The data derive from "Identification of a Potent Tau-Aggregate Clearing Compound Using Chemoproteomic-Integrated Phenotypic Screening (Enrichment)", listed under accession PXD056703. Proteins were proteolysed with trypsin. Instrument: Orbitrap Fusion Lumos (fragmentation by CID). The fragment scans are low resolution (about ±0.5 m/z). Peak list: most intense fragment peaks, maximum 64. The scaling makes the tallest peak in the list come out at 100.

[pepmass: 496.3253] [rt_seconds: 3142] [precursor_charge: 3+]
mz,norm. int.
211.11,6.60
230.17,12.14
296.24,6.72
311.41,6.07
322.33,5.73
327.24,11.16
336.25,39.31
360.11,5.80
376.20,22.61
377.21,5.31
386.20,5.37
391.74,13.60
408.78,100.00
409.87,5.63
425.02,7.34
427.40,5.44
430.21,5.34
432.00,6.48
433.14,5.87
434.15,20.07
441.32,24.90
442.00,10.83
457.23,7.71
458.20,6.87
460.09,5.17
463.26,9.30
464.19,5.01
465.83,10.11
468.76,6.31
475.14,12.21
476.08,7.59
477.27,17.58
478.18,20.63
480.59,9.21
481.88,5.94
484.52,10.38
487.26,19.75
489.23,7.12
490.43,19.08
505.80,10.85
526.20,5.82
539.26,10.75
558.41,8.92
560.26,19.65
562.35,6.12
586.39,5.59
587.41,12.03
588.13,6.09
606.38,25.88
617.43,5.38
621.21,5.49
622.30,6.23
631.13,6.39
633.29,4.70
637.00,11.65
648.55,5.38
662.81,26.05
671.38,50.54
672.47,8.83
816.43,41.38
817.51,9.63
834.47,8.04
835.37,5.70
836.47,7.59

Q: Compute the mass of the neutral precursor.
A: Subtract 1.00728 from the m/z and multiply the result by 3: 1485.954 Da.

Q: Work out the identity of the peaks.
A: 376.20 [y1 +K(+229.16)], 477.27 [y2 +T], 606.38 [y3 +E], 816.43 [y5 +PI], 408.78 [y5²⁺], 587.41 [y6²⁺ +K(+229.16)], 637.00 [y7²⁺ +V], 671.38 [b4], 336.25 [b4²⁺], 441.32 [b6²⁺ +PI], 505.80 [b7²⁺ +E], 327.24 [b4-H2O²⁺], 490.43 [prec-H2O³⁺], 377.21 [y1 13C], 672.47 [b4 13C], 817.51 [y5 13C]

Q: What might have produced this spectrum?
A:
1. LTVK(+229.16)PIETK(+229.16) | confident, 99%

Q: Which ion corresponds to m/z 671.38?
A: At m/z 671.38: b4, corresponding to the first 4 residues (LTVK), charge 1+.

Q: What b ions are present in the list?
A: b4, b6 and b7.

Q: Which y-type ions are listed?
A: y1, y2, y3, y5, y6 and y7.